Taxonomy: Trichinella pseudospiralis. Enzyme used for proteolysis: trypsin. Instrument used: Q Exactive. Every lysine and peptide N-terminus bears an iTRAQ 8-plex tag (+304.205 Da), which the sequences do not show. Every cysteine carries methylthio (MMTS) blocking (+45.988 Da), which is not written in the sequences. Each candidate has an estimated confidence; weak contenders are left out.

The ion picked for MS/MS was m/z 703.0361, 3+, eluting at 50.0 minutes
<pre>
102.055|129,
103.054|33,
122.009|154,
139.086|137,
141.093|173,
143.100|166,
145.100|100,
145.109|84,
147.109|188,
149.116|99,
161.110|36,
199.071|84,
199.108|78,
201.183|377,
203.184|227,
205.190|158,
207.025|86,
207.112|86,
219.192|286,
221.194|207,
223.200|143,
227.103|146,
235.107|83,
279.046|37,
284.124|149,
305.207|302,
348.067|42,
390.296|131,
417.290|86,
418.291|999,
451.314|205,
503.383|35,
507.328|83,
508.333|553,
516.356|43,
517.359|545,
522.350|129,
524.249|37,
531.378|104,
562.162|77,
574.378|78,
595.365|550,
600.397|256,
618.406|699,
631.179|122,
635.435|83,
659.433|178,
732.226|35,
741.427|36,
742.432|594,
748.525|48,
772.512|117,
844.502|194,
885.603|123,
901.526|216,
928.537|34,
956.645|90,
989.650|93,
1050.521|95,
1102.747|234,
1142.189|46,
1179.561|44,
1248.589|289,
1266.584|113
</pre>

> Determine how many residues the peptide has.
14 amino acid residues.

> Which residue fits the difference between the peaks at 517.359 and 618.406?
The interval measures 101.047 and matches threonine (T), residue mass 101.048.

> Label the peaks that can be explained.
| m/z | ion |
|---|---|
| 102.055 | E immonium |
| 199.108 | int TP |
| 207.025 | int GC |
| 207.112 | int FS-CO |
| 227.103 | int PE |
| 235.107 | int FS |
| 279.046 | int CE |
| 305.207 | whole tag |
| 390.296 | a1 |
| 418.291 | b1 |
| 451.314 | y1 |
| 508.333 | y2 |
| 517.359 | b2 |
| 562.162 | int PEGCE |
| 595.365 | y3 |
| 600.397 | b3-H2O |
| 618.406 | b3 |
| 742.432 | y4 |
| 844.502 | b5 |
| 901.526 | b6 |
| 928.537 | y6 |
| 1050.521 | b7 |
| 1179.561 | b8 |
| 1248.589 | b9-H2O |
| 1266.584 | b9 |

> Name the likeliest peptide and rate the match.
1. IVTPEGCESVFSGK	99%